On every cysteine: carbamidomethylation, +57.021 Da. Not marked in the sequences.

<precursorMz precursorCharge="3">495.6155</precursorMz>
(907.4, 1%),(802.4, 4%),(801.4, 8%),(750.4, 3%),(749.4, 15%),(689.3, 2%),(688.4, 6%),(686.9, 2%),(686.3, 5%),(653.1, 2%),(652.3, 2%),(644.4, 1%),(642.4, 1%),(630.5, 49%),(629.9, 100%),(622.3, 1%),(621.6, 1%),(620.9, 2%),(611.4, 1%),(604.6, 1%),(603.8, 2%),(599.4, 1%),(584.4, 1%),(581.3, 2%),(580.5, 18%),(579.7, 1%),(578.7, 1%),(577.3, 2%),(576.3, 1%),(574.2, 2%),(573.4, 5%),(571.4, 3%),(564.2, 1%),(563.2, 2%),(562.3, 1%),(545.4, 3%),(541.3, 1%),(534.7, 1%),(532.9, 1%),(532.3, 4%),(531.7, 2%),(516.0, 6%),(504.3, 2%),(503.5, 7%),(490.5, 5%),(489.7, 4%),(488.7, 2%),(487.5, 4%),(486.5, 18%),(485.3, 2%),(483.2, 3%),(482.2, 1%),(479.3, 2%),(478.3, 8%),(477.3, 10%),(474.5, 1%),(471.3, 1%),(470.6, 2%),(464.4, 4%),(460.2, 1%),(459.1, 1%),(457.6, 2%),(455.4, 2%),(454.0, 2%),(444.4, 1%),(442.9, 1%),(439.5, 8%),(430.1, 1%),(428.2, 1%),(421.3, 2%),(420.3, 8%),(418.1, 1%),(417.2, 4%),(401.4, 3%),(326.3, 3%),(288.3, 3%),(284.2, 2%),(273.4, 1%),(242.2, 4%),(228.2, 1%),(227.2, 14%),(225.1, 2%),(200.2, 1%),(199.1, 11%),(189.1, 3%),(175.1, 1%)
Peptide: LLVEEKEVQEIR (99%)
Mods: none; Explained intensity: 39%; Bond coverage: 6 of 11; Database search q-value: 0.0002; Taxon: Equus caballus; Measured neutral mass: 1483.825 Da; Order not shown by the fragments: E5-V8, I11-R12
Peak assignments: a2 at 199.1 | b2 at 227.2 | y2 at 288.3 | b3 at 326.3 | y3 at 417.2 | y10^3 at 420.3 | y8^2 at 516.0 | y4 at 545.4 | y9^2 at 580.5 | y10^2 at 629.9

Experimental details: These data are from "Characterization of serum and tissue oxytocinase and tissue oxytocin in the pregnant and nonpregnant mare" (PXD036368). Species of origin: Equus caballus. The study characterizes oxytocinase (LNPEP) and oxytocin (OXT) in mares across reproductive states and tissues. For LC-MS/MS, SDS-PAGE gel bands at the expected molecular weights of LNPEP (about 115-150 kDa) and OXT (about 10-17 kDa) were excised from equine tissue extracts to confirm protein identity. The proteins were cleaved with trypsin. The mass spectrometer used for acquisition was Orbitrap Fusion. Fragment masses are of low resolution, good to about 0.5 m/z.